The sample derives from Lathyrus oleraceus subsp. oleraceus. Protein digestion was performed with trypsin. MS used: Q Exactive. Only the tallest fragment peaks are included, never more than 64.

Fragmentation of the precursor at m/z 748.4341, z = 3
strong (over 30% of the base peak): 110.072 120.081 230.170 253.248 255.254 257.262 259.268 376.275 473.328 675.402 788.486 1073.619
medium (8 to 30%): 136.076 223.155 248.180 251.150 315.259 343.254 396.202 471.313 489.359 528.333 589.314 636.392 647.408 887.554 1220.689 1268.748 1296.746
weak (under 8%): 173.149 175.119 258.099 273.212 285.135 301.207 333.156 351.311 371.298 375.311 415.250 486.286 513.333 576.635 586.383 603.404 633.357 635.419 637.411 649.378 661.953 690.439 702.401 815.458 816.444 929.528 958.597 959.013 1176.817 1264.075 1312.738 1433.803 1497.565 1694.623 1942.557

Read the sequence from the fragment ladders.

With a charge of 3+, the precursor at m/z 748.4341 amounts to 2242.280 Da as a neutral molecule.

y series (read from the C-terminus; start 19.018, water plus a proton):
y1 376.275: +357.257 = K(+229.16)
y2 473.328: +97.053 = P
y3 636.392: +163.064 = Y
Delta mass, final y ion to intact peptide (MH+): 1606.90 = an unresolved gap

With a proton (1.007) as the starting point, the b ladder from the N-terminus reads:
b1 343.254: +342.247 = L/I with the terminal +229.16
b2 471.313: +128.059 = Q
b3 528.333: +57.020 = G
b4 675.402: +147.069 = F
b5 788.486: +113.084 = L/I
b6 887.554: +99.068 = V
b7 958.597: +71.043 = A
b8 1073.619: +115.022 = D
b9 1220.689: +147.070 = F

Between the cleavages of b 1220.689 and y 636.392, by the precursor mass: 387.21 = an unresolved gap

Reading, N- to C-terminus: (+229.16)-LQGFLVADF<gap 387.21>YPK(+229.16) (unresolved stretches are given as masses). Any L could be I.

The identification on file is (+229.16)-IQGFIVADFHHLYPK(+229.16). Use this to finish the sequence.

- HHL: calculated 387.202, observed 387.21
Total: 2242.267 Da calculated, 2242.280 Da from the precursor.

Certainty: 0.99
Peak identities:
- 376.28: y1
- 473.33: y2
- 636.39: y3
- 343.25: b1
- 471.31: b2
- 528.33: b3
- 675.40: b4
- 788.49: b5
- 887.55: b6
- 958.60: b7
- 1073.62: b8
- 1220.69: b9
- 315.26: a1
- 647.41: a4
- 223.16: int(HL-CO)
- 251.15: int(HL)
- 285.14: int(FH)
- 333.16: int(QGF)
- 110.07: immonium H
- 120.08: immonium F
- 136.08: immonium Y
- 230.17: intact tag